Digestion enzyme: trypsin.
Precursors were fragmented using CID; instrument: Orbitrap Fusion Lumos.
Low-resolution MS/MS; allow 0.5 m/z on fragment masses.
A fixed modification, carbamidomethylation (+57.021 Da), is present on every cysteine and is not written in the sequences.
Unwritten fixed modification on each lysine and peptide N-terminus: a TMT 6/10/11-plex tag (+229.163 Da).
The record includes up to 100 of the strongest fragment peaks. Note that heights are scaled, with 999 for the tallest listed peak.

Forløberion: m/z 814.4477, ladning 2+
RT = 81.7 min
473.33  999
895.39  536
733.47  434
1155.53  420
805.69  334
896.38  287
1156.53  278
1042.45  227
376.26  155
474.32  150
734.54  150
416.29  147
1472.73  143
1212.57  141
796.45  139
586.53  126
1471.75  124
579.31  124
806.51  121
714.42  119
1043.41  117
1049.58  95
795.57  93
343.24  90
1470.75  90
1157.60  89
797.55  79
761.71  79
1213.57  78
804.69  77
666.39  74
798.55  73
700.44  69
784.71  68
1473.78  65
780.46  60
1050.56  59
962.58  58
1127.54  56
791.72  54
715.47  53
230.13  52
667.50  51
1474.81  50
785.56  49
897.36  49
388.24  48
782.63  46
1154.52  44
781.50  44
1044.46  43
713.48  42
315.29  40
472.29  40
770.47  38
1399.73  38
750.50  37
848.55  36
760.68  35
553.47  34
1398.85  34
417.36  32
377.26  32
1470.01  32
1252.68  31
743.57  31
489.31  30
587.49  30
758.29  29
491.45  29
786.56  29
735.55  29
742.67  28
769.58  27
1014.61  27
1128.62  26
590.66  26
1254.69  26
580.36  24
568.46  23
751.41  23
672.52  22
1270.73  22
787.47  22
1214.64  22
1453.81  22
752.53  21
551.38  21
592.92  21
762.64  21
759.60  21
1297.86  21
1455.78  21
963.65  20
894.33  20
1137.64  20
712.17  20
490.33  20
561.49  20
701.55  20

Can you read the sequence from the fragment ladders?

From precursor m/z 814.4477 and charge 2+, the neutral mass comes to 1626.881 Da.

The y ions, taken from the C-terminus, build up from water plus a proton (19.018):
y1 376.26: +357.24 = K(+229.16)
y2 473.33: +97.07 = P
y3 586.53: +113.20 = L/I
y4 733.47: +146.94 = F
y5 848.55: +115.08 = D
y6 962.58: +114.03 = N
y7 1049.58: +87.00 = S
y8 1212.57: +162.99 = Y
Step from the final y ion to the whole peptide (MH+): 415.32 = W with the terminal +229.16

Beginning at a proton (1.007), read the b ions from the N-terminus:
b1 416.29: +415.28 = W with the terminal +229.16
b2 579.31: +163.02 = Y
b3 666.39: +87.08 = S
b4 780.46: +114.07 = N
b5 895.39: +114.93 = D
b6 1042.45: +147.06 = F
b7 1155.53: +113.08 = L/I
b8 1252.68: +97.15 = P
Remaining mass between the last b ion and MH+ - H2O: 357.20 = K(+229.16)

The peptide assignment is WYSNDFLPK, for which the calculated mass is 1626.881 Da. Caveat: nothing in these steps tells L from I.

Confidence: near certain, 99%
Assigned peaks: 376.26 y1, 377.26 y1 M+1, 388.24 a1, 416.29 b1, 417.36 b1 M+1, 473.33 y2, 474.32 y2 M+1, 551.38 a2, 568.46 y3-H2O, 579.31 b2, 580.36 b2 M+1, 586.53 y3, 587.49 y3 M+1, 666.39 b3, 733.47 y4, 734.54 y4 M+1, 780.46 b4, 805.69 precursor-H2O(2+), 848.55 y5, 895.39 b5, 896.38 b5 M+1, 962.58 y6, 963.65 y6 M+1, 1042.45 b6, 1043.41 b6 M+1, 1049.58 y7, 1050.56 y7 M+1, 1127.54 a7, 1137.64 b7-H2O, 1155.53 b7, 1156.53 b7 M+1, 1212.57 y8, 1213.57 y8 M+1, 1252.68 b8